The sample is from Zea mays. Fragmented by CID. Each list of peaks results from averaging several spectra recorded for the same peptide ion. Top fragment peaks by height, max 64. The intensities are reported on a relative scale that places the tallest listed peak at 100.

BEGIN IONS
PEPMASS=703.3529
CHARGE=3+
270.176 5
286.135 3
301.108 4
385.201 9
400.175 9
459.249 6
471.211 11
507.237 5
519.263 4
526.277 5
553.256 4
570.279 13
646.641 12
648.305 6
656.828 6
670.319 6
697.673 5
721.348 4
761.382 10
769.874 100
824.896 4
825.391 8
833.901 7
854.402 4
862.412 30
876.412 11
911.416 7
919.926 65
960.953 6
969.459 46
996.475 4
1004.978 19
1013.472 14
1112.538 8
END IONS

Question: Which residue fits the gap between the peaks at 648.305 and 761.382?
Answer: They sit 113.077 apart, and that matches leucine or isoleucine (L/I) (residue mass 113.084).

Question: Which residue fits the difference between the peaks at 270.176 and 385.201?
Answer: Between the peaks lies a gap of 115.025, matching aspartate (D), for which the residue mass is 115.027.

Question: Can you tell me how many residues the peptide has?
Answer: Its length is 19 residues.

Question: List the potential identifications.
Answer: VAVDGQPESIVHDIENMVR, near certain

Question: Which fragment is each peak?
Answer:
| m/z | ion |
|---|---|
| 519.263 | y4 |
| 648.305 | y5 |
| 761.382 | y6 |
| 876.412 | y7 |
| 1013.472 | y8 |
| 507.237 | y8 2+ |
| 1112.538 | y9 |
| 656.828 | y11 2+ |
| 721.348 | y12 2+ |
| 769.874 | y13 2+ |
| 833.901 | y14 2+ |
| 862.412 | y15 2+ |
| 919.926 | y16 2+ |
| 969.459 | y17 2+ |
| 646.641 | y17 3+ |
| 1004.978 | y18 2+ |
| 670.319 | y18 3+ |
| 270.176 | b3 |
| 385.201 | b4 |
| 570.279 | b6 |
| 824.896 | y14-H2O 2+ |
| 825.391 | y14-NH3 2+ |
| 911.416 | y16-NH3 2+ |
| 960.953 | y17-NH3 2+ |
| 553.256 | b6-NH3 |
| 697.673 | parent-NH3 3+ |
| 286.135 | int(AVD) |
| 301.108 | int(DGQ) |
| 400.175 | int(VDGQ) |
| 526.277 | int(PESIV) |